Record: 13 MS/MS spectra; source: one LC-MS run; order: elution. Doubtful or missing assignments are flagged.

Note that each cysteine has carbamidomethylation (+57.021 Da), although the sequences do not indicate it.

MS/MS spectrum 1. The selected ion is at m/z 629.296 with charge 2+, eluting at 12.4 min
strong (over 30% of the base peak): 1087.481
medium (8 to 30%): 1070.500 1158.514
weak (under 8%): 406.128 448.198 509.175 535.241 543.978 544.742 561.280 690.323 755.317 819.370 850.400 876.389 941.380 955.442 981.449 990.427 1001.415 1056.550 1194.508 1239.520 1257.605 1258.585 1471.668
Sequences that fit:
* VAPNGEELDADK - very strong
Elemental formula: C52H84N14O22; Backbone bonds with an ion: 8 of 11; From protein: tyrosinase (PDIGIT_LOCUS11558, A0A9W4ULZ7); Protein's organism: Periconia digitata; Cleavage: one end was not made by the enzyme; Order taken from the database: D9-K12
Ions assigned: 448.198 y4, 561.280 y5, 690.323 y6, 819.370 y7, 876.389 y8, 990.427 y9, 1087.481 y10, 1158.514 y11, 535.241 y10-H2O²⁺

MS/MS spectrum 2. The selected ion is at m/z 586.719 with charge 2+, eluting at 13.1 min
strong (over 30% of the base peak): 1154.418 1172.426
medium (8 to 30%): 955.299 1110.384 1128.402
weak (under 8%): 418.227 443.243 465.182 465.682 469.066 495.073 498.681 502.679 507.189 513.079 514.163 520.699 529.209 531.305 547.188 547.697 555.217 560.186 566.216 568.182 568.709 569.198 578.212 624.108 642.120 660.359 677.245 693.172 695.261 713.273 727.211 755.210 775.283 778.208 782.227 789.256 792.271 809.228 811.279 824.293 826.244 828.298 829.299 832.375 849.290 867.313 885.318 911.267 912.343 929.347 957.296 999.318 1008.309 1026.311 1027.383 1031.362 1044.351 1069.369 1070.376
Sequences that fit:
* DQTDELAEAK with an iron(III) ion in place of three protons (+52.911 Da); the site is not settled - strong
From protein: Uncharacterized protein (PDIGIT_LOCUS7175, A0A9W4UFV2); Protein's organism: Periconia digitata
Ions assigned: 418.227 y4, 531.305 y5, 660.359 y6, 828.298 y7, 929.347 y8, 465.182 y8²⁺, 529.209 y9²⁺, 513.079 b4, 642.120 b5, 755.210 b6, 826.244 b7, 955.299 b8, 1026.311 b9, 811.279 y7-NH3, 520.699 y9-NH3²⁺, 495.073 b4-H2O, 624.108 b5-H2O, 809.228 b7-NH3, 1008.309 b9-H2O, 727.211 a6, 578.212 precursor-NH3²⁺, 1172.426 precursor

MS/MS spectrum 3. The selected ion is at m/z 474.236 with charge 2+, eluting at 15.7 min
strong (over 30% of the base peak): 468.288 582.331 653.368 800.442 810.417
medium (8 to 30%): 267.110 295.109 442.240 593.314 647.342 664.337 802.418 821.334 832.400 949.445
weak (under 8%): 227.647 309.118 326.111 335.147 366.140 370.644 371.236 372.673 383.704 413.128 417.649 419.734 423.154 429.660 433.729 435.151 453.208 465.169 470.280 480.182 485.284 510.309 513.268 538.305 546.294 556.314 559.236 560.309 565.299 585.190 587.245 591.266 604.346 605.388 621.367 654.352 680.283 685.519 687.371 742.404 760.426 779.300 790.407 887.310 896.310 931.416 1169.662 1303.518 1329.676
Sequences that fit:
* M[Oxidation]FANPVRP - very strong
Elemental formula: C42H66N12O11S; Backbone bonds with an ion: 6 of 7; From protein: Cytochrome c oxidase polypeptide V (PDIGIT_LOCUS4177, A0A9W4U897); Protein's organism: Periconia digitata; Cleavage: one end was not made by the enzyme; Order taken from the database: V6-R7
Ions assigned: 371.236 y3, 468.288 y4, 582.331 y5, 653.368 y6, 800.442 y7, 295.109 b2, 366.140 b3, 480.182 b4, 832.400 b7, 565.299 y5-NH3, 559.236 b5-H2O, 267.110 a2, 442.240 precursor-CH4SO²⁺

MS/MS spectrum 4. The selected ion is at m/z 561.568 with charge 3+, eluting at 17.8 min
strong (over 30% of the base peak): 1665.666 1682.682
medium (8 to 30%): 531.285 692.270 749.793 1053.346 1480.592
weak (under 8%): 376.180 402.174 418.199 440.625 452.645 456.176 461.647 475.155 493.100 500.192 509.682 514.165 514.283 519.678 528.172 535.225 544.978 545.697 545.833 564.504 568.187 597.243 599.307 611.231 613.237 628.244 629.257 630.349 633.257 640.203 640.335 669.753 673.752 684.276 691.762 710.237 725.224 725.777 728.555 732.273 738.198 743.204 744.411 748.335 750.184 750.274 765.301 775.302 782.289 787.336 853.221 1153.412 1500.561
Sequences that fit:
* ALDQGEGSQNVLGGER, carrying an iron(III) ion in place of three protons (+52.911 Da) at an undetermined site - weak
Ions assigned: 418.199 y4, 531.285 y5, 630.349 y6, 744.411 y7, 628.244 y12²⁺, 692.270 y13²⁺, 749.793 y14²⁺, 500.192 y14³⁺, 1053.346 b10, 1682.682 precursor

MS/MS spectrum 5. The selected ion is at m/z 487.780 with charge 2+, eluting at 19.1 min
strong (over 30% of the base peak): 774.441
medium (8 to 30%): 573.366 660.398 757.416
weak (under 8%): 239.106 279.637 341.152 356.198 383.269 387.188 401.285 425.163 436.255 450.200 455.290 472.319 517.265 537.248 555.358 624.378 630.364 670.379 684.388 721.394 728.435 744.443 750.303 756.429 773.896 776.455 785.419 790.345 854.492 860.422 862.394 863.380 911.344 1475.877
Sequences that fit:
* SINSTALLR - very strong
Elemental formula: C41H75N13O14; Backbone bonds with an ion: 5 of 8; From protein: FAD-binding FR-type domain-containing protein (PDIGIT_LOCUS2282, A0A9W4U7T9); Protein's organism: Periconia digitata; Cleavage: one end was not made by the enzyme; Order taken from the database: S1-I2, L7-R9
Ions assigned: 401.285 y3, 472.319 y4, 573.366 y5, 660.398 y6, 774.441 y7, 455.290 y4-NH3, 555.358 y5-H2O, 756.429 y7-H2O, 757.416 y7-NH3

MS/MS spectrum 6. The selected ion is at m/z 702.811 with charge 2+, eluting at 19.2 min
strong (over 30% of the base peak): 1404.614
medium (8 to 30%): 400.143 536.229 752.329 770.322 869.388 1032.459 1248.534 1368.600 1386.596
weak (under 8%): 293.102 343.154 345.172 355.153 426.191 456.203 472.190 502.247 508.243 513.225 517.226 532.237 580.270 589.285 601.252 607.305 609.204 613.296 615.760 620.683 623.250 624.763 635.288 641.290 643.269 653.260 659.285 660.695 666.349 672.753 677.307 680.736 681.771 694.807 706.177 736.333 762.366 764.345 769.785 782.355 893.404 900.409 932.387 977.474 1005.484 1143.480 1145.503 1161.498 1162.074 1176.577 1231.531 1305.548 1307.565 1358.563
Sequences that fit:
* VGSEYVEQIHEN[Deamidated] - very strong
Elemental formula: C60H89N15O24; Backbone bonds with an ion: 9 of 11; From protein: Large ribosomal subunit protein uL4 C-terminal domain-containing protein (PDIGIT_LOCUS6252, A0A9W4XLS6); Protein's organism: Periconia digitata; Order taken from the database: H10-N12
Ions assigned: 400.143 y3, 513.225 y4, 641.290 y5, 770.322 y6, 869.388 y7, 1032.459 y8, 1161.498 y9, 1248.534 y10, 624.763 y10²⁺, 1305.548 y11, 536.229 b5, 635.288 b6, 764.345 b7, 1005.484 b9, 752.329 y6-H2O, 426.191 y7-H2O²⁺, 1143.480 y9-H2O, 1231.531 y10-NH3, 615.760 y10-H2O²⁺, 355.153 b4-H2O, 607.305 a6, 1404.614 precursor

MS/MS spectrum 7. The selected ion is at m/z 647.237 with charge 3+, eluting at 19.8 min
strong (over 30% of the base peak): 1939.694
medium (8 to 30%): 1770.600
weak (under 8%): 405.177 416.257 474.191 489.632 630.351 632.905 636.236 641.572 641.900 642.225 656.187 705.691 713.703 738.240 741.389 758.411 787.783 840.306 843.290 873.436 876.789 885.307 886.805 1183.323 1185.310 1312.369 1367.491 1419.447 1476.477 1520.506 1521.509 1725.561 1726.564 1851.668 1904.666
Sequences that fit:
* AVSYTCGDCDQDVQLR with an iron(III) ion in place of three protons (+52.911 Da) (unlocalised) - weak
Ions assigned: 416.257 y3, 630.351 y5, 758.411 y6, 873.436 y7, 885.307 y14²⁺, 741.389 y6-NH3, 876.789 y14-NH3²⁺, 1939.694 precursor

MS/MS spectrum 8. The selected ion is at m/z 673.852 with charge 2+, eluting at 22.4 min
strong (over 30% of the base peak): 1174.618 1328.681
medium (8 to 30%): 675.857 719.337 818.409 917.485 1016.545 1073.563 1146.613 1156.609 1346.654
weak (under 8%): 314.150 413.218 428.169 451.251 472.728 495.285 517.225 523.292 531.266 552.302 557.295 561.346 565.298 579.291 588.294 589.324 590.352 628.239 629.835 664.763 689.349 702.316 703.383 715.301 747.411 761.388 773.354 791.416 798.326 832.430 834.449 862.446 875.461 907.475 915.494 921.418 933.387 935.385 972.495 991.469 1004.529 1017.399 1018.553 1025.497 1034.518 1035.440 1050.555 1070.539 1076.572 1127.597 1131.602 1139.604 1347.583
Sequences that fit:
* ALQDGPHVVVGTPG - very strong
Elemental formula: C59H95N17O19; Backbone bonds with an ion: 7 of 13; From protein: ATP-dependent RNA helicase eIF4A (PDIGIT_LOCUS2227, A0A9W4XL88); Protein's organism: Periconia digitata; Cleavage: one end was not made by the enzyme; Order taken from the database: A1-Q3, D4-H7, P13-G14
Ions assigned: 1034.518 y11, 719.337 b7, 818.409 b8, 917.485 b9, 1016.545 b10, 1073.563 b11, 1174.618 b12, 747.411 y8-H2O, 451.251 y10-H2O²⁺, 702.316 b7-NH3, 1156.609 b12-H2O, 579.291 b12-NH3²⁺, 1146.613 a12

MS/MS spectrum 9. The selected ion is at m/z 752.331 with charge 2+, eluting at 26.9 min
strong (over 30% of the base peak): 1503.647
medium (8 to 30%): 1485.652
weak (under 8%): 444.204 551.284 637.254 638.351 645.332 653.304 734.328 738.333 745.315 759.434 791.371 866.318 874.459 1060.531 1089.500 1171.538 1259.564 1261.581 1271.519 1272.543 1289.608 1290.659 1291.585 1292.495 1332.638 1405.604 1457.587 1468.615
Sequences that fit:
* VILQEDDSFVASK + an iron(III) ion in place of three protons (+52.911 Da) (site open) - very weak
Ions assigned: 638.351 y6, 866.318 b7, 637.254 y11-H2O²⁺, 1503.647 precursor

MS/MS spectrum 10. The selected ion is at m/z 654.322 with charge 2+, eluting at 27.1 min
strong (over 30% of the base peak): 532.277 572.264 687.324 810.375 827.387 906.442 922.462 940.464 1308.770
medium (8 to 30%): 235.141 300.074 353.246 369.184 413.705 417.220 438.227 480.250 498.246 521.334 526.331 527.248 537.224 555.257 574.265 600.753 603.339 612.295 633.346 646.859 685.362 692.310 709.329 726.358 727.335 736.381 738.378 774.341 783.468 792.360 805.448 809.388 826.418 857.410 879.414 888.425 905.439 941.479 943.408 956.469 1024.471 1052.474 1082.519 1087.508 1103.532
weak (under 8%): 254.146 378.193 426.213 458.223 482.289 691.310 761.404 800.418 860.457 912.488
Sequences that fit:
* LNTNEPGTIYVS - moderate
Ions assigned: 736.381 y7, 572.264 b5, 827.387 b8, 940.464 b9, 1103.532 b10, 809.388 b8-H2O, 922.462 b9-H2O, 532.277 internal PGTIY

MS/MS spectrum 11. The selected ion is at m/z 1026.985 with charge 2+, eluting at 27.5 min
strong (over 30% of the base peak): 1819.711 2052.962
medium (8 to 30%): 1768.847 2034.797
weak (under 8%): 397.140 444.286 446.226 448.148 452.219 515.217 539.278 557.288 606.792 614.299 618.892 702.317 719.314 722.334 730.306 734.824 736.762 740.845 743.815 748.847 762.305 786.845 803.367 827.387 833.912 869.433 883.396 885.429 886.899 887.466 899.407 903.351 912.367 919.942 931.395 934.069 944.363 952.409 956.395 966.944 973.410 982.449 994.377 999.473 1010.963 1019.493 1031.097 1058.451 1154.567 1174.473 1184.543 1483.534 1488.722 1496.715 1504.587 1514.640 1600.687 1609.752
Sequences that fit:
* SGALDIPQSPTSPTSVTSNGH - strong
Elemental formula: C85H137N25O34; Backbone bonds with an ion: 6 of 20; From protein: Tricalbin (PDIGIT_LOCUS7504, A0A9W4XJP3); Protein's organism: Periconia digitata; Cleavage: one end was not made by the enzyme; Order taken from the database: S1-D5, P7-S9, P10-S12, P13-S15, T17-H21
Ions assigned: 515.217 y5, 614.299 y6, 899.407 y9, 1184.543 y12, 1496.715 y15, 748.847 y15²⁺, 1609.752 y16, 557.288 b6, 869.433 b9, 1154.567 b12, 397.140 y4-NH3, 539.278 b6-H2O, 2052.962 precursor

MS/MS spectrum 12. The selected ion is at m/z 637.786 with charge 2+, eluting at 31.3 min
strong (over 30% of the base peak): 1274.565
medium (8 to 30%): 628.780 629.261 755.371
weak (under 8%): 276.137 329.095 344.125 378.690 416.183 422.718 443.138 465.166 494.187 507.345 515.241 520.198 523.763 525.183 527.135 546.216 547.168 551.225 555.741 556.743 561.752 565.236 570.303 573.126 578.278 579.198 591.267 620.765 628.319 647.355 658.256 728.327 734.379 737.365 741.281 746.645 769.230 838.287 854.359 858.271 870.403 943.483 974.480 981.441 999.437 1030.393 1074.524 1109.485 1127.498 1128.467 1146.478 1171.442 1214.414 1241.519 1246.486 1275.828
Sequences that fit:
* FQEDPVLFVK, carrying an iron(III) ion in place of three protons (+52.911 Da) at an undetermined site - moderate
Ions assigned: 870.403 y7, 999.437 y8, 1127.498 y9, 276.137 b2, 573.126 b4, 769.230 b6, 1128.467 b9, 981.441 y8-H2O, 1109.485 y9-H2O, 555.741 y9-NH3²⁺, 628.780 precursor-H2O²⁺, 629.261 precursor-NH3²⁺

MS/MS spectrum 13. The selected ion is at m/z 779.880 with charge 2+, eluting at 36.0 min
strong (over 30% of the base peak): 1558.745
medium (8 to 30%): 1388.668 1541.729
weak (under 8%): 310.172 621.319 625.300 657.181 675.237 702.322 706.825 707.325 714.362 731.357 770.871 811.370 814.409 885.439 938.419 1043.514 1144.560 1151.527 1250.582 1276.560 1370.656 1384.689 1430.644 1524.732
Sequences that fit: unknown

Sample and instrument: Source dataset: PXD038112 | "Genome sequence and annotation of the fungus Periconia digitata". organism=Periconia digitata. Cleaved with trypsin. Mass spectrometer: timsTOF Pro.